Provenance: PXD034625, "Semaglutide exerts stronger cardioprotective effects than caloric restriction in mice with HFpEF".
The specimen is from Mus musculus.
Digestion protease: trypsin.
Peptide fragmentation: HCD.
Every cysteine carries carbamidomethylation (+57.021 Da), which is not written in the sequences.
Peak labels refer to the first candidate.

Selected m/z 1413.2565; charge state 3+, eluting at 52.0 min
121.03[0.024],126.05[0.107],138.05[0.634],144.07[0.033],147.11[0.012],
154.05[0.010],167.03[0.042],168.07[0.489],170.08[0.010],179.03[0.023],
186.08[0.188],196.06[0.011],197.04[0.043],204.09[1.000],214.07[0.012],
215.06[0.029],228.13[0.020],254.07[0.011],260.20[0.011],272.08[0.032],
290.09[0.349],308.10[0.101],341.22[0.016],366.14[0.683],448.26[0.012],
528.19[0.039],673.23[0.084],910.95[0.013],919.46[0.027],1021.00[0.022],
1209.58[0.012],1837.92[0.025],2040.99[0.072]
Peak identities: 147.11 y1+ +K, 260.20 y2+ +I, 448.26 y4+ +GM, 228.13 b2+ +NL, 341.22 b3+ +I, 919.46 b8+, 138.05 ox HexNAc fragment, 144.07 ox HexNAc fragment, 168.07 ox HexNAc-2H2O, 186.08 ox HexNAc-H2O, 204.09 ox HexNAc, 290.09 ox NeuGc-H2O, 308.10 ox NeuGc, 366.14 ox HexHexNAc, 528.19 ox Hex2HexNAc, 1021.00 Y1++, 1837.92 Y0+, 2040.99 Y1+
Peptide candidates:
* NLINDYVSN(+2398.82)QTQGMIK via the M+1 peak (prob. 0.90)
Mods: an N-glycan of composition HexNAc4Hex6NeuGc2 on N9
Calculated mass: 4235.7191 Da
Share of listed intensity explained: 89%
From protein: Serine protease inhibitor A3K (Serpina3k, P07759)
Taxon: Mus musculus
Stretches of unproven order: N1-L2, N4-S8, N9-Q12, G13-M14